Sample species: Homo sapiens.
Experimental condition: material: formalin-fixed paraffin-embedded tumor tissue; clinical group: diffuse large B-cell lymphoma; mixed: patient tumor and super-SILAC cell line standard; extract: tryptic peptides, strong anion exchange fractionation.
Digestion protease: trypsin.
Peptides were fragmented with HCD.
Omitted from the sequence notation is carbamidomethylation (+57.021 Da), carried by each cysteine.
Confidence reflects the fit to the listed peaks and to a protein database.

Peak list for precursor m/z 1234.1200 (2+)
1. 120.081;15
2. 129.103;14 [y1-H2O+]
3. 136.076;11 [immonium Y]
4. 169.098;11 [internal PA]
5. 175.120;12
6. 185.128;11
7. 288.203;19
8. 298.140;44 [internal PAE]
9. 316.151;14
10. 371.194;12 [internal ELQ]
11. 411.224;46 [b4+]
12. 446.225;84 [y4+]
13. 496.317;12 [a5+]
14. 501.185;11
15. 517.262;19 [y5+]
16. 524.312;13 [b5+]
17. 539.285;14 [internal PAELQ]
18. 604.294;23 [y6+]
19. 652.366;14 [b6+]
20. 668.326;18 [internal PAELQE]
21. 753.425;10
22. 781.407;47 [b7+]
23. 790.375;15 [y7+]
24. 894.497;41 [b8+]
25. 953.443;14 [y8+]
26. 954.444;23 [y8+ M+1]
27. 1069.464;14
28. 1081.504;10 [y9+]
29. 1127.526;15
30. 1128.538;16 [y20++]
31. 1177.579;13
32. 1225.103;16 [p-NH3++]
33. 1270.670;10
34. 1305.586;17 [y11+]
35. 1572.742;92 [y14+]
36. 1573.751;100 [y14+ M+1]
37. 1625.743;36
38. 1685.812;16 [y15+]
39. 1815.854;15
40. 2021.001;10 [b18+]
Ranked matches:
  LPAELQELPGLSHQYWSAPSDK with an M+1 precursor (prob. 90%)
Modified residues: none
Calculated mass: 2465.2227 Da
Matched intensity: 79%
Protein match: DNA repair nuclease/redox regulator APEX1 (APEX1, P27695)
Position in protein: 104-125